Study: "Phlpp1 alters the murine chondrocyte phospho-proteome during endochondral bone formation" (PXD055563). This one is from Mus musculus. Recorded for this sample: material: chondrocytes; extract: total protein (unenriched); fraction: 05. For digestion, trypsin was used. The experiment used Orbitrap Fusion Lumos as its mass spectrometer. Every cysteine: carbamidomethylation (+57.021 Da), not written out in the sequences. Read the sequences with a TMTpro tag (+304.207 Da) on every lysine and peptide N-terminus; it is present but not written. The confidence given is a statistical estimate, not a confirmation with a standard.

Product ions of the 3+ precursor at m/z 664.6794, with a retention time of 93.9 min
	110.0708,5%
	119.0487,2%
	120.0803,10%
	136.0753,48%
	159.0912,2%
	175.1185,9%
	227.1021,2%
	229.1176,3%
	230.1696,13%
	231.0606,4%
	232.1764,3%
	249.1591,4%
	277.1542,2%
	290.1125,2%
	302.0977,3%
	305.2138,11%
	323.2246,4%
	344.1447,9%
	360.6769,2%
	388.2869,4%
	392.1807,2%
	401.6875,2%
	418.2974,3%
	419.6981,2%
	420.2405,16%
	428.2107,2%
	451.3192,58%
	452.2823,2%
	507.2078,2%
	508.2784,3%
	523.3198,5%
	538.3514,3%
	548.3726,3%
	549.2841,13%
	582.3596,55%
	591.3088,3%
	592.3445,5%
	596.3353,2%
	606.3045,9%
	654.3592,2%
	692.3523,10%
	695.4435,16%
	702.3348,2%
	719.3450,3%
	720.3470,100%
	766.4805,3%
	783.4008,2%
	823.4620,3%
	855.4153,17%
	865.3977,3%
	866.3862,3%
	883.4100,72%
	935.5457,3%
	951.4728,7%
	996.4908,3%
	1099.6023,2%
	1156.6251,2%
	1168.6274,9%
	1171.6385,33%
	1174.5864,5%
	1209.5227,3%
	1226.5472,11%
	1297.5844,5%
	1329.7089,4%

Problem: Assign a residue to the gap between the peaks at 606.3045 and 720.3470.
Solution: gap=114.0425; residue=asparagine (N); residue mass=114.0429

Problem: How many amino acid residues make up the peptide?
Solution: Number of residues: 12.

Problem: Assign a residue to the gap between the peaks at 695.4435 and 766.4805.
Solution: The observed gap, 71.0370, agrees with the residue mass of alanine (A), 71.0371.

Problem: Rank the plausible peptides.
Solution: DEGNYLDDALMK
Probability: 0.99

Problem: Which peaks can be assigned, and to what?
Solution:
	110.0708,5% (unknown)
	119.0487,2% (unknown)
	120.0803,10% (unknown)
	136.0753,48% (Imm-Y)
	159.0912,2% (unknown)
	175.1185,9% (unknown)
	227.1021,2% (unknown)
	229.1176,3% (int(LD))
	230.1696,13% (unknown)
	231.0606,4% (int(DD))
	232.1764,3% (unknown)
	249.1591,4% (int(YL-CO))
	277.1542,2% (int(YL))
	290.1125,2% (unknown)
	302.0977,3% (int(DDA))
	305.2138,11% (tag ion)
	323.2246,4% (unknown)
	344.1447,9% (int(LDD))
	360.6769,2% (unknown)
	388.2869,4% (unknown)
	392.1807,2% (int(YLD))
	401.6875,2% (unknown)
	418.2974,3% (unknown)
	419.6981,2% (unknown)
	420.2405,16% (b1)
	428.2107,2% (unknown)
	451.3192,58% (y1)
	452.2823,2% (unknown)
	507.2078,2% (int(YLDD))
	508.2784,3% (unknown)
	523.3198,5% (unknown)
	538.3514,3% (unknown)
	548.3726,3% (unknown)
	549.2841,13% (b2)
	582.3596,55% (y2)
	591.3088,3% (unknown)
	592.3445,5% (unknown)
	596.3353,2% (unknown)
	606.3045,9% (b3)
	654.3592,2% (unknown)
	692.3523,10% (a4)
	695.4435,16% (y3)
	702.3348,2% (b4-H2O)
	719.3450,3% (unknown)
	720.3470,100% (b4)
	766.4805,3% (y4)
	783.4008,2% (unknown)
	823.4620,3% (unknown)
	855.4153,17% (a5)
	865.3977,3% (b5-H2O)
	866.3862,3% (b5-NH3)
	883.4100,72% (b5)
	935.5457,3% (unknown)
	951.4728,7% (unknown)
	996.4908,3% (b6)
	1099.6023,2% (unknown)
	1156.6251,2% (unknown)
	1168.6274,9% (unknown)
	1171.6385,33% (unknown)
	1174.5864,5% (unknown)
	1209.5227,3% (b8-NH3)
	1226.5472,11% (b8)
	1297.5844,5% (b9)
	1329.7089,4% (unknown)

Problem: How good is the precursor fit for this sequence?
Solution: The m/z calculates to 664.6795, so the error is -0.2 ppm.

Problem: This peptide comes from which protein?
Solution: Annexin A4 (Anxa4, P97429), residues 161 to 172.